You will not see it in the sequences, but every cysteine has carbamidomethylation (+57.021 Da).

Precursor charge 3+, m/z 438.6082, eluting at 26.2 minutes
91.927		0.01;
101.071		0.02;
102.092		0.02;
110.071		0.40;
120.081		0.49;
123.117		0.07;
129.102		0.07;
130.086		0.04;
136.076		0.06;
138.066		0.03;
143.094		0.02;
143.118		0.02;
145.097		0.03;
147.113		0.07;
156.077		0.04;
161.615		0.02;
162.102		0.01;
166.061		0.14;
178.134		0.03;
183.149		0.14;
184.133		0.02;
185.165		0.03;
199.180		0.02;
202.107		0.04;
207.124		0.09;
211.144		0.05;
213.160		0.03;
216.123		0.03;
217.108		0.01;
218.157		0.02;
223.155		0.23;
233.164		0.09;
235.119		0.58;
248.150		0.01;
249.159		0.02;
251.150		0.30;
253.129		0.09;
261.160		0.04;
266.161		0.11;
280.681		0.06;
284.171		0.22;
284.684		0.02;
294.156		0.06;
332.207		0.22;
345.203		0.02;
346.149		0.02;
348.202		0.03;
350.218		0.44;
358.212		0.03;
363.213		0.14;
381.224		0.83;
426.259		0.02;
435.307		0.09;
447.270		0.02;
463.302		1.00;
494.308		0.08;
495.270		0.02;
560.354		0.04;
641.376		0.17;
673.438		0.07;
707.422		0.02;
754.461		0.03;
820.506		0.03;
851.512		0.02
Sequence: HIVIPIFIPHK
Reliability: 99%
Calculated mass: 1312.8020 Da | Precursor mass error: +0.6 ppm | Matched intensity: 87% | Cleavages seen: 9 of 10 | Precursor neutral mass: 1312.803 Da | Order not shown by the fragments: H1-I2
Peak identities:
91.927		0.01 n/a;
101.071		0.02 n/a;
102.092		0.02 n/a;
110.071		0.40 imm H;
120.081		0.49 imm F;
123.117		0.07 n/a;
129.102		0.07 y1-H2O;
130.086		0.04 y1-NH3;
136.076		0.06 n/a;
138.066		0.03 n/a;
143.094		0.02 n/a;
143.118		0.02 n/a;
145.097		0.03 n/a;
147.113		0.07 y1;
156.077		0.04 n/a;
161.615		0.02 n/a;
162.102		0.01 n/a;
166.061		0.14 n/a;
178.134		0.03 n/a;
183.149		0.14 int. IP-CO;
184.133		0.02 n/a;
185.165		0.03 int. IV-CO;
199.180		0.02 n/a;
202.107		0.04 n/a;
207.124		0.09 int. PH-CO;
211.144		0.05 int. IP;
213.160		0.03 int. IV;
216.123		0.03 n/a;
217.108		0.01 n/a;
218.157		0.02 n/a;
223.155		0.23 a2;
233.164		0.09 int. IF-CO;
235.119		0.58 int. PH;
248.150		0.01 n/a;
249.159		0.02 n/a;
251.150		0.30 b2;
253.129		0.09 n/a;
261.160		0.04 int. IF;
266.161		0.11 y2-H2O;
280.681		0.06 b5++;
284.171		0.22 y2;
284.684		0.02 n/a;
294.156		0.06 n/a;
332.207		0.22 b3-H2O;
345.203		0.02 n/a;
346.149		0.02 n/a;
348.202		0.03 int. IPH;
350.218		0.44 b3;
358.212		0.03 int. PIF;
363.213		0.14 y3-H2O;
381.224		0.83 y3;
426.259		0.02 y7++;
435.307		0.09 a4;
447.270		0.02 n/a;
463.302		1.00 b4;
494.308		0.08 y4;
495.270		0.02 int. FIPH;
560.354		0.04 b5;
641.376		0.17 y5;
673.438		0.07 b6;
707.422		0.02 n/a;
754.461		0.03 y6;
820.506		0.03 b7;
851.512		0.02 y7

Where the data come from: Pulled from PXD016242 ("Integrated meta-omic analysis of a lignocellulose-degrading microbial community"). Sample conditions: organism: SEM1b microbial consortium (Ruminiclostridium thermocellum, Coprothermobacter proteolyticus, Methanothermobacter thermautotrophicus and others); material: cells from culture; medium: spruce cellulose medium; time: 13 h. The protein sample was treated with trypsin for digestion. For these measurements the instrument was Q Exactive and fragmentation was done by HCD.